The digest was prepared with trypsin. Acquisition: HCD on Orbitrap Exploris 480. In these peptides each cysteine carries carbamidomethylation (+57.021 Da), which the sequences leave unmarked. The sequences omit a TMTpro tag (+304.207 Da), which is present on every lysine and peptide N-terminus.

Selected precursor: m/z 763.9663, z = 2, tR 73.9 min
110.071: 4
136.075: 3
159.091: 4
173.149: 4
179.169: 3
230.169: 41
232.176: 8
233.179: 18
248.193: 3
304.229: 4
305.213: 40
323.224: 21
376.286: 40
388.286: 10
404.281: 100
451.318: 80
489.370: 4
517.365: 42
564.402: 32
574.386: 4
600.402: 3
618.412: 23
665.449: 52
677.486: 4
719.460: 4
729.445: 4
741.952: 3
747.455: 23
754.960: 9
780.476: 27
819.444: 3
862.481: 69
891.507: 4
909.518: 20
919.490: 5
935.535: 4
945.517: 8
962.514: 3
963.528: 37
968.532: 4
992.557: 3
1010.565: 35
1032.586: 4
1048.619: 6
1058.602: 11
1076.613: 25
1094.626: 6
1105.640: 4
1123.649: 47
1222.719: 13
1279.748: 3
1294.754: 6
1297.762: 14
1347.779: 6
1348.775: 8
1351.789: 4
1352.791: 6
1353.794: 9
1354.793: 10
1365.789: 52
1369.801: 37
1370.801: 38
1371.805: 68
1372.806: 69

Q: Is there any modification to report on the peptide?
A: The answer is no.

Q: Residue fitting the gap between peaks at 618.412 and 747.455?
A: Between the peaks lies a gap of 129.043, matching glutamate (E), for which the residue mass is 129.043.

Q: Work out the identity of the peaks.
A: 305.213 cleaved tag, 376.286 a1, 404.281 b1, 451.318 y1, 489.370 a2, 517.365 b2, 564.402 y2, 600.402 b3-H2O, 618.412 b3, 665.449 y3, 719.460 a4, 729.445 b4-H2O, 747.455 b4, 754.960 p-H2O++, 780.476 y4, 862.481 b5, 891.507 y5-H2O, 909.518 y5, 935.535 a6, 945.517 b6-H2O, 963.528 b6, 992.557 y6-H2O, 1010.565 y6, 1048.619 a7, 1058.602 b7-H2O, 1076.613 b7, 1105.640 y7-H2O, 1123.649 y7

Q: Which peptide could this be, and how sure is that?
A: VLTEDTLK [99%]

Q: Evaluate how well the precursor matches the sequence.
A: Theoretical m/z = 763.9679, thus error = -2.1 ppm.

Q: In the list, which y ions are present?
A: y1, y2, y3, y4, y5, y6 and y7.

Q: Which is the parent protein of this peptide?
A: Collagen alpha-3(VI) chain (COL6A3, P12111), residues 1924 to 1931.

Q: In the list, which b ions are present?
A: b1, b2, b3, b4, b5, b6 and b7.